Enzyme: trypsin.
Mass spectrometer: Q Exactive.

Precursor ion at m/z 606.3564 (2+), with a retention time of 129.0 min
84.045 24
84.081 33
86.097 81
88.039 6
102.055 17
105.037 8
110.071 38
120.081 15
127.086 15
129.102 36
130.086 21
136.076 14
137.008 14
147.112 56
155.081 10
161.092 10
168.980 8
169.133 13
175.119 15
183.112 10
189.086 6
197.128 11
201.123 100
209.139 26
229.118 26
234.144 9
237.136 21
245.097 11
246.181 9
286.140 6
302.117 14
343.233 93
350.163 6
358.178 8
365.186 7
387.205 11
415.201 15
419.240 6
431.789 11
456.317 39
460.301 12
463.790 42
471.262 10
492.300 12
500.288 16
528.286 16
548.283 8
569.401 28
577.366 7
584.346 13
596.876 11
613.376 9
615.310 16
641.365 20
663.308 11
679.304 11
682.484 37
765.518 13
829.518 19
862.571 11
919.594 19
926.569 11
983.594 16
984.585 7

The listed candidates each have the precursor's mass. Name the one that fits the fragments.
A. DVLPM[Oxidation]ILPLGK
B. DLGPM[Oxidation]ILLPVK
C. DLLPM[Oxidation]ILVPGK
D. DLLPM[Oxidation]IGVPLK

Answer: B
Series b and y, matched ions: 1 for A, 13 for B, 4 for C and 5 for D.

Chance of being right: 0.99
Annotation: 84.08 [Imm-K-NH3], 86.10 [Imm-L/I], 88.04 [a1], 127.09 [internal GP-CO], 129.10 [y1-H2O], 130.09 [y1-NH3], 147.11 [y1], 155.08 [internal GP], 169.13 [internal PV-CO], 197.13 [internal PV], 201.12 [a2], 229.12 [b2], 245.10 [internal PM[Oxidation]], 246.18 [y2], 286.14 [b3], 302.12 [internal GPM[Oxidation]], 343.23 [y3], 358.18 [internal PM[Oxidation]I], 415.20 [internal LGPM[Oxidation]], 431.79 [y8-CH4SO 2+], 456.32 [y4], 460.30 [y9-CH4SO 2+], 463.79 [y8 2+], 471.26 [internal PM[Oxidation]IL], 492.30 [y9 2+], 569.40 [y5], 584.35 [internal PM[Oxidation]ILL], 682.48 [y6], 765.52 [y7-CH4SO], 829.52 [y7], 862.57 [y8-CH4SO], 919.59 [y9-CH4SO], 926.57 [y8], 983.59 [y9]